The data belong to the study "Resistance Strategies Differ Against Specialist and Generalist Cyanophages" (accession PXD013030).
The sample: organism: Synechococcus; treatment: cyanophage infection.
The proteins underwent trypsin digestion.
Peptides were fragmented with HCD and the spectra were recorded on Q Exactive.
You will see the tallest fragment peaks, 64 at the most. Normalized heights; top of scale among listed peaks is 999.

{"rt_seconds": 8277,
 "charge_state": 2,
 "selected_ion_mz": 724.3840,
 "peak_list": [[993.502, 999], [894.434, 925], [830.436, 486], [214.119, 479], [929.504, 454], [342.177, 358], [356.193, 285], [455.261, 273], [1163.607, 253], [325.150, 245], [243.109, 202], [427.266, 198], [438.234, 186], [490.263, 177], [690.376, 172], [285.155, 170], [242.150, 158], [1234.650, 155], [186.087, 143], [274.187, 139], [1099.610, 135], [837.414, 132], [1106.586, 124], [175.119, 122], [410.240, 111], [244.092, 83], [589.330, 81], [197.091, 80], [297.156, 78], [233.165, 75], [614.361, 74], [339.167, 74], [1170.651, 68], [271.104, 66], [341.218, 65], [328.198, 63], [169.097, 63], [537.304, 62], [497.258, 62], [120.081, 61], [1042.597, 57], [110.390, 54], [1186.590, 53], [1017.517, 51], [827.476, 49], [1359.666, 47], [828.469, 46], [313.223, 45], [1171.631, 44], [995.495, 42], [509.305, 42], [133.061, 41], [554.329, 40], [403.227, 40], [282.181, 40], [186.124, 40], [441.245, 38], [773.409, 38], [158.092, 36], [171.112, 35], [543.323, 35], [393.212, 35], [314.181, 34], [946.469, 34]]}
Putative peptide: VNAGIVGM(+15.99)TVSEVR
Confidence: near certain, 98%
Next best: -
Mods: oxidation on M8; Formula: C60H106N18O21S; Theoretical neutral mass: 1446.7501 Da; Precursor mass error: +2.3 ppm; Intensity explained: 84%; Bond coverage: 12 of 13; Cleavage: one end was not made by the enzyme
Fragment annotation:
- y1, 175.12
- y2, 274.19
- y3, 403.23
- y4, 490.26
- y5, 589.33
- y6, 690.38
- y7, 837.41
- y8, 894.43
- y9, 993.50
- y9++, 497.26
- y10, 1106.59
- y11, 1163.61
- y12, 1234.65
- b2, 214.12
- b3, 285.16
- b4, 342.18
- b5, 455.26
- b6, 554.33
- y1-NH3, 158.09
- y7-CH4SO, 773.41
- y8-CH4SO, 830.44
- y9-CH4SO, 929.50
- y11-CH4SO, 1099.61
- y12-CH4SO, 1170.65
- b2-NH3, 197.09
- b4-NH3, 325.15
- b5-NH3, 438.23
- b6-NH3, 537.30
- a2, 186.12
- a4, 314.18
- a5, 427.27
- int. GI, 171.11
- int. NA, 186.09
- int. AGI, 242.15
- int. NAG, 243.11
- int. AGIV, 341.22
- int. NAGI, 356.19